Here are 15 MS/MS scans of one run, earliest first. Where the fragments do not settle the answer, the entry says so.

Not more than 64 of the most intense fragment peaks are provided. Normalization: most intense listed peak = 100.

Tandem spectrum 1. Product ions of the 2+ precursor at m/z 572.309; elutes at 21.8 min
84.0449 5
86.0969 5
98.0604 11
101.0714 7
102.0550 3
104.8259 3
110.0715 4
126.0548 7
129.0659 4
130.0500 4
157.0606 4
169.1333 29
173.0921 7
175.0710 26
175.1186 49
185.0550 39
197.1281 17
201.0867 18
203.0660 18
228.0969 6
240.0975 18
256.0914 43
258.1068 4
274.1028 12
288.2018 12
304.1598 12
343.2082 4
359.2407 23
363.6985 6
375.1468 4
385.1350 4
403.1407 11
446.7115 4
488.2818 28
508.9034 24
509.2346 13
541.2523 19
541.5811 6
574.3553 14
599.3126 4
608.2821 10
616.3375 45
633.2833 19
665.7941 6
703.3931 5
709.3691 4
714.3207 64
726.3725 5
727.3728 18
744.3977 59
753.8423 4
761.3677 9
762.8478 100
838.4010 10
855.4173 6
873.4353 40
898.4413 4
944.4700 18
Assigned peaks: no ion series assigned
Peptide matches: no peptide assigned

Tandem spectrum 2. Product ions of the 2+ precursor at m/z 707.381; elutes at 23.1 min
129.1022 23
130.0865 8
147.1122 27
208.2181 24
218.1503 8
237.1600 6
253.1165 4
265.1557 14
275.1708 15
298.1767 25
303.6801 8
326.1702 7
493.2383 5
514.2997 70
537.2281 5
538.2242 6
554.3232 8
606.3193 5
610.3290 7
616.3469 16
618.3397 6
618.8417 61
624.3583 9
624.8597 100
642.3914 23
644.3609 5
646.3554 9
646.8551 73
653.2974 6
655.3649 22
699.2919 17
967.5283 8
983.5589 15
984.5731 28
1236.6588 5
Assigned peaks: no ion series assigned
Peptide matches: unassigned

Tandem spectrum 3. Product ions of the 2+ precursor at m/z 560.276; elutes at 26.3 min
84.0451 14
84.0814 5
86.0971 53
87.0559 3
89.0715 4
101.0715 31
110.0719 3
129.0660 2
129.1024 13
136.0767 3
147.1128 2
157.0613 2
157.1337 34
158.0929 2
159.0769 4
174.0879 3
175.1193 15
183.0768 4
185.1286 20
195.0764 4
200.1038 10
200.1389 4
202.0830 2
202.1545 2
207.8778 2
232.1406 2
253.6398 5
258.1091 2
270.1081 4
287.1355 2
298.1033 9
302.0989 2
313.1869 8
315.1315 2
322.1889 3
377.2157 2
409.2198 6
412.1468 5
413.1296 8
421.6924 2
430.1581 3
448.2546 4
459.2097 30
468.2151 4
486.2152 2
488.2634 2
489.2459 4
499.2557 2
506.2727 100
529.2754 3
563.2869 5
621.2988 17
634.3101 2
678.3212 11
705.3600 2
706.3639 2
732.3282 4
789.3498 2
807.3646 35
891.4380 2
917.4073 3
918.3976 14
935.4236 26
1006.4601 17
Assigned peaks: 175.12: y1 | 322.19: y2 | 409.22: y3 | 506.27: y4 | 705.36: y6 | 891.44: y8 | 1006.46: y9 | 486.22: b5 | 158.09: y1-NH3 | 488.26: y4-H2O | 489.25: y4-NH3 | 468.22: b5-H2O | 258.11: ADA internal | 302.10: DAD internal | 315.13: DAQ internal | 84.05: immonium Q-NH3 | 86.10: immonium L/I | 101.07: immonium Q
Peptide matches: {"LDADAQPSFR": "98%"}

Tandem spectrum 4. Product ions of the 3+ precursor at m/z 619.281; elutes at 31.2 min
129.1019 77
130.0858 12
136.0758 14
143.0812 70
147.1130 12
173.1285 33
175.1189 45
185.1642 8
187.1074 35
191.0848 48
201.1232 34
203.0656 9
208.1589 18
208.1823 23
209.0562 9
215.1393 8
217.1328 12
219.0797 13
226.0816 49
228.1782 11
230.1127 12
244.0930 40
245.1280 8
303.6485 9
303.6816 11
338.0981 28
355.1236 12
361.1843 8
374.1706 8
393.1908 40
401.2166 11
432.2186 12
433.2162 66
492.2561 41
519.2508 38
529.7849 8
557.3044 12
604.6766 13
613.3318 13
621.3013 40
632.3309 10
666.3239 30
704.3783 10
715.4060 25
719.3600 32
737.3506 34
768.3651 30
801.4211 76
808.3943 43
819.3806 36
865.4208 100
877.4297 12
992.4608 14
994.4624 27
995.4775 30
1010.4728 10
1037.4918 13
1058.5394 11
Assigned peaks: no ion series assigned
Peptide matches: unknown

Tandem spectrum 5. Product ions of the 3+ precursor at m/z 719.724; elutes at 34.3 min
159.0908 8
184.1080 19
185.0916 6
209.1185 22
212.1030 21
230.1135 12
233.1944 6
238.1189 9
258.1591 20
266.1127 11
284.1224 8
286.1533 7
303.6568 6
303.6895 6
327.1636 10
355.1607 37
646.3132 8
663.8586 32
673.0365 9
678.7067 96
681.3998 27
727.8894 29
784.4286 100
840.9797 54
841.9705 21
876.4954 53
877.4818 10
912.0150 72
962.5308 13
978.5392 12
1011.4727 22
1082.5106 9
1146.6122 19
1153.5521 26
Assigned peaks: no ion series assigned
Peptide matches: not identified

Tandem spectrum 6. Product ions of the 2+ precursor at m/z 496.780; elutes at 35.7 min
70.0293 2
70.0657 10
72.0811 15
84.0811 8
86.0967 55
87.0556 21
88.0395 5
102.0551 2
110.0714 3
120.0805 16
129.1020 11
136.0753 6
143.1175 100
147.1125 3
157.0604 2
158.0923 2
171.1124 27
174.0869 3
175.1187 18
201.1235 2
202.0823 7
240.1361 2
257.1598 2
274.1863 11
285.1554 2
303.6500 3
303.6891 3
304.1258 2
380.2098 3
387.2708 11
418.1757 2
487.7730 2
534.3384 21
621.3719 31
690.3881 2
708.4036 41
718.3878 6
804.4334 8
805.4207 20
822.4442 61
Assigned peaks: no ion series assigned
Peptide matches: unidentified

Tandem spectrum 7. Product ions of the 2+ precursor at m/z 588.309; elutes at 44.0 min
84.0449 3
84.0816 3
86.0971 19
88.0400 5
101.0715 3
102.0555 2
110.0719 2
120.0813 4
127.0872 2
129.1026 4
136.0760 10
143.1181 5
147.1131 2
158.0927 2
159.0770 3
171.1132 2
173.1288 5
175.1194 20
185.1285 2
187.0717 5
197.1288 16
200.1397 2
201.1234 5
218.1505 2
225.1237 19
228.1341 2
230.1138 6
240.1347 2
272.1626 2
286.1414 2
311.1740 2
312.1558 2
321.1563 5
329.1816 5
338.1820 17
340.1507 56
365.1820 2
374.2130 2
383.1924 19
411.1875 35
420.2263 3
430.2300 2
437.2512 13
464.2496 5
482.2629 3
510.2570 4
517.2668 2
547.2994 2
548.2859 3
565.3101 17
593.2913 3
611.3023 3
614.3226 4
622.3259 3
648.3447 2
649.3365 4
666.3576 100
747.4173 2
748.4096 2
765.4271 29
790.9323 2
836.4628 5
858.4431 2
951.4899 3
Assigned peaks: no ion series assigned
Peptide matches: no confident match

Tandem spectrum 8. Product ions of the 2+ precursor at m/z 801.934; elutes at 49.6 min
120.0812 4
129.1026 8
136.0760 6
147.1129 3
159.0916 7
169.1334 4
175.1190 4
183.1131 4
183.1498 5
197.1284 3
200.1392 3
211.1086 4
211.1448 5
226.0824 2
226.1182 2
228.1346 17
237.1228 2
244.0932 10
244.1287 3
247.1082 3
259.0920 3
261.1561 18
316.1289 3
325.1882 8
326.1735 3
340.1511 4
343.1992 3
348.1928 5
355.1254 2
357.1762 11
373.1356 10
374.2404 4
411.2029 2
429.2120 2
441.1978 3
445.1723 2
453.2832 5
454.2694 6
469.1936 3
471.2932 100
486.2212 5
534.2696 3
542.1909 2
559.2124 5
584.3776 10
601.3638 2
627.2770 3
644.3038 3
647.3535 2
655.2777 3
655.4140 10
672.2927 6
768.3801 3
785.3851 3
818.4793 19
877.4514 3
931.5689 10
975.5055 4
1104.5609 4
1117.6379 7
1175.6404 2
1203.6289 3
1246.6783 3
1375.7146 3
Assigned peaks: no ion series assigned
Peptide matches: no confident match

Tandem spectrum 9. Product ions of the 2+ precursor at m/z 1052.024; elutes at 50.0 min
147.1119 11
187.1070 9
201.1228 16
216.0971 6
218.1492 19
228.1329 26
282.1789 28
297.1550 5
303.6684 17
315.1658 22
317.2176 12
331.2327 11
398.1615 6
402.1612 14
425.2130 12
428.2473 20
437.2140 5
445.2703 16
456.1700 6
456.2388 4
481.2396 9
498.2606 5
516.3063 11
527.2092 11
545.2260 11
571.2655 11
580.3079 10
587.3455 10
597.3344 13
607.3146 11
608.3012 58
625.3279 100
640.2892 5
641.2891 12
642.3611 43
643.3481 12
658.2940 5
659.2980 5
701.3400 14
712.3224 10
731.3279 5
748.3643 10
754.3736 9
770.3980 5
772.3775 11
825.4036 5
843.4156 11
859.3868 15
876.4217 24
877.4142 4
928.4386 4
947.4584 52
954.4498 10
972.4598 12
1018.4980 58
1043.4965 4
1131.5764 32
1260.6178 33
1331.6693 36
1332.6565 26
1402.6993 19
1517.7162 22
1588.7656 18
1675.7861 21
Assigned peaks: no ion series assigned
Peptide matches: none found

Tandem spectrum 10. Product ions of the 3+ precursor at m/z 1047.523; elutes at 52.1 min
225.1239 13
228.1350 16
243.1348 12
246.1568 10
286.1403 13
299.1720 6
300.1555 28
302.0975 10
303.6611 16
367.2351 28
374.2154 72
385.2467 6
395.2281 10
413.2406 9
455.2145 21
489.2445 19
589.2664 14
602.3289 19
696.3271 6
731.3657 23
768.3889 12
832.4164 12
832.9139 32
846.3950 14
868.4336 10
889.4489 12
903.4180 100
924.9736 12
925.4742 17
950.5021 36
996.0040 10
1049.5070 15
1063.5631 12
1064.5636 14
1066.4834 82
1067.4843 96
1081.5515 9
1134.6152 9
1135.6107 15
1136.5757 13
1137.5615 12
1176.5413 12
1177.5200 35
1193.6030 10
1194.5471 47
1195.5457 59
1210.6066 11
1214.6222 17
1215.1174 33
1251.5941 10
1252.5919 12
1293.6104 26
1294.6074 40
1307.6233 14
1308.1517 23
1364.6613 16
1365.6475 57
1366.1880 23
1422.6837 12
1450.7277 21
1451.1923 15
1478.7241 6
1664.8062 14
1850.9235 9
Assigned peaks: no ion series assigned
Peptide matches: no reliable match

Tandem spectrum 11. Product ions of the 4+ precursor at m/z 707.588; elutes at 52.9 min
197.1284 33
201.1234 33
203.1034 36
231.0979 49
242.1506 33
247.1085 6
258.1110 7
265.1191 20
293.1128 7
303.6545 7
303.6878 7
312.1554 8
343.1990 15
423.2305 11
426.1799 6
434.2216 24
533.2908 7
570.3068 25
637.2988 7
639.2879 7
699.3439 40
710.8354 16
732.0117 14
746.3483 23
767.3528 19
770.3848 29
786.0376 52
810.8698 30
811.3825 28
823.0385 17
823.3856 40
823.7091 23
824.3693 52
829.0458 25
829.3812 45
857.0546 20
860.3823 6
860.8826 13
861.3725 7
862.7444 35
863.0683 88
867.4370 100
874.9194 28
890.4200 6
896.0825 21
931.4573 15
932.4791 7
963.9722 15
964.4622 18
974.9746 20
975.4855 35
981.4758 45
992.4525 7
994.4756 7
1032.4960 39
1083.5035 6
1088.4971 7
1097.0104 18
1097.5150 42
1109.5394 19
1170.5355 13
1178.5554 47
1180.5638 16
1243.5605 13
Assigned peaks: no ion series assigned
Peptide matches: unassigned

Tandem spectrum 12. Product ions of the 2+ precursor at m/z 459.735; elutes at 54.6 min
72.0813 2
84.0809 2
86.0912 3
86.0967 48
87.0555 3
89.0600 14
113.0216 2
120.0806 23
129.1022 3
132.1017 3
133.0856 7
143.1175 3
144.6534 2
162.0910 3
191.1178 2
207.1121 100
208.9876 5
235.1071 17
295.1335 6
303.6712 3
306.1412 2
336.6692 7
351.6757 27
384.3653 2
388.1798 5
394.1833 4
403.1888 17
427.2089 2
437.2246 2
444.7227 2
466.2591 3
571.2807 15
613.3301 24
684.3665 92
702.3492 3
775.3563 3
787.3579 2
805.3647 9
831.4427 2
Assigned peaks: no ion series assigned
Peptide matches: unassigned

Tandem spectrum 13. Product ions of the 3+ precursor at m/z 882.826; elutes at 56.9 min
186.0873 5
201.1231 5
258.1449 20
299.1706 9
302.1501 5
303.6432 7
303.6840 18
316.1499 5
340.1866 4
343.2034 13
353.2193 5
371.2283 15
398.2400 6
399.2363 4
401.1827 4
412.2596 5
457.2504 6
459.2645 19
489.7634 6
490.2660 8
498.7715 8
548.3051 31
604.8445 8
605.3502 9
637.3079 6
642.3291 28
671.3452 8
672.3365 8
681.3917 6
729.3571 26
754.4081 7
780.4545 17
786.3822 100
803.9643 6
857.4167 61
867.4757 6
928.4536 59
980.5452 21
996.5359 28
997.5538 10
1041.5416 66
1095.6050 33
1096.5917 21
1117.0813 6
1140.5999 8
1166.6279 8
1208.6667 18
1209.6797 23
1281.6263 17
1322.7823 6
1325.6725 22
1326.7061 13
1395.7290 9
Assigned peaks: no ion series assigned
Peptide matches: not identified

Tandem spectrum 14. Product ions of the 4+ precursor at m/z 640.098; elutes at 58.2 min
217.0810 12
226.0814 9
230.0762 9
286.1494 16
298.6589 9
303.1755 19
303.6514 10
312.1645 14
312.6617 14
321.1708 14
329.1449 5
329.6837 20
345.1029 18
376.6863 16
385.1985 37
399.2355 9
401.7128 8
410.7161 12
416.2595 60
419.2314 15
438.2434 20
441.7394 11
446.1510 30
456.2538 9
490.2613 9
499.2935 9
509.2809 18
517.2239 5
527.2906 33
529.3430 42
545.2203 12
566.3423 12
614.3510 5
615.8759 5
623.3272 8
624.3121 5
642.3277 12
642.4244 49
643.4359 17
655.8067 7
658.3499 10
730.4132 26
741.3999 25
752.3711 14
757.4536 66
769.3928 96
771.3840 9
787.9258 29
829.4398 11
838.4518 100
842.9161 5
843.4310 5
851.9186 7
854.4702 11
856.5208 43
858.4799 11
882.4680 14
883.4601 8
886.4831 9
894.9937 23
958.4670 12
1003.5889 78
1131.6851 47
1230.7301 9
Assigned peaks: no ion series assigned
Peptide matches: no reliable match

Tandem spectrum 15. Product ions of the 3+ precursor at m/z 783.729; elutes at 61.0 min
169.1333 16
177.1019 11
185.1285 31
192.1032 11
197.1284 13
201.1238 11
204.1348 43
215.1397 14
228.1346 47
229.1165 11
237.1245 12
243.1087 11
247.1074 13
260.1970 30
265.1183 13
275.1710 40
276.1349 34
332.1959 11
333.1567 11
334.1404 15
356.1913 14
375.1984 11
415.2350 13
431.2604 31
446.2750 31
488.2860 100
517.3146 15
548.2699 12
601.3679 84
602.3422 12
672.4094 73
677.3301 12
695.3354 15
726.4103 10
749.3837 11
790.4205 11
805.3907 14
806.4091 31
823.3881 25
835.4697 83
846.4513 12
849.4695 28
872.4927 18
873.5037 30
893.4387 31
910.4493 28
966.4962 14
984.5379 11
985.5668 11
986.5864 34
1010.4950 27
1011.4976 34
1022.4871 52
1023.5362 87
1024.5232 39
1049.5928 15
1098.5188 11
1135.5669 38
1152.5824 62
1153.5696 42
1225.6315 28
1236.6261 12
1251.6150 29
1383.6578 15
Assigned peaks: no ion series assigned
Peptide matches: no peptide assigned

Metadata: Species sampled: Burkholderia sp. H5.7(2011). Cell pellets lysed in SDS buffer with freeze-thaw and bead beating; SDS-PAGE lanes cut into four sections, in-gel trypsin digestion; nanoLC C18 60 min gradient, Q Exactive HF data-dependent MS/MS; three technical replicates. Experimental condition: strain: SRS-46; genome: SAMN08567954; material: cells; treatment: untreated (no uranium); dose: 0 µM uranium; time: 1 day; medium: 4 M medium with 0.04% yeast extract. The peptides come from proteins digested with trypsin.